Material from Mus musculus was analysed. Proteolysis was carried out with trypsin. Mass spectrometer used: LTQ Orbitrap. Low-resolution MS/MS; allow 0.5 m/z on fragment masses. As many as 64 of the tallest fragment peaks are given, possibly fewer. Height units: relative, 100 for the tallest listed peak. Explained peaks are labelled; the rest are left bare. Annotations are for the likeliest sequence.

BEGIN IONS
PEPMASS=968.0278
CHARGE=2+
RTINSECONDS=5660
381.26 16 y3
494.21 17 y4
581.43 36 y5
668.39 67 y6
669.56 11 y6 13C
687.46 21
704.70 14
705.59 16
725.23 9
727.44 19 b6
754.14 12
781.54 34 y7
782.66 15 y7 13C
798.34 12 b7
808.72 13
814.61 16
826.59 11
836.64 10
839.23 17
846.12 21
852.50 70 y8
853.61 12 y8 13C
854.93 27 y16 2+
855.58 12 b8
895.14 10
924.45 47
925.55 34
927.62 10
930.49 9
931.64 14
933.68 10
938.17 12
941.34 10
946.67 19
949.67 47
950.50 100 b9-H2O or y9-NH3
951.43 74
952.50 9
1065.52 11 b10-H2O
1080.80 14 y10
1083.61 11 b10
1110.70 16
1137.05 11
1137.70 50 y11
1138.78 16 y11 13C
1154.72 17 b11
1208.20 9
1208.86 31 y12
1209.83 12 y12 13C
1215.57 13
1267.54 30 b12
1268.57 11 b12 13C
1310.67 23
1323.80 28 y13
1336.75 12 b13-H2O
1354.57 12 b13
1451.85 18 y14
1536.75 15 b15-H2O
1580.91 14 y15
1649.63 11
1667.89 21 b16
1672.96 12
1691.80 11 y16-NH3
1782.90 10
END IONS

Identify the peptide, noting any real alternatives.
IIQEQDAGLDALSSIISR(+6.02) - 99%

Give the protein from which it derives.
Syntaxin-8 (Stx8, O88983), residues 147 to 164.

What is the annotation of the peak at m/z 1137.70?
You are looking at y11 at m/z 1137.70, which corresponds to the last 11 residues (GLDALSSIISR), charge 1+.

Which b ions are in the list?
b6, b7, b8, b10, b11, b12, b13 and b16.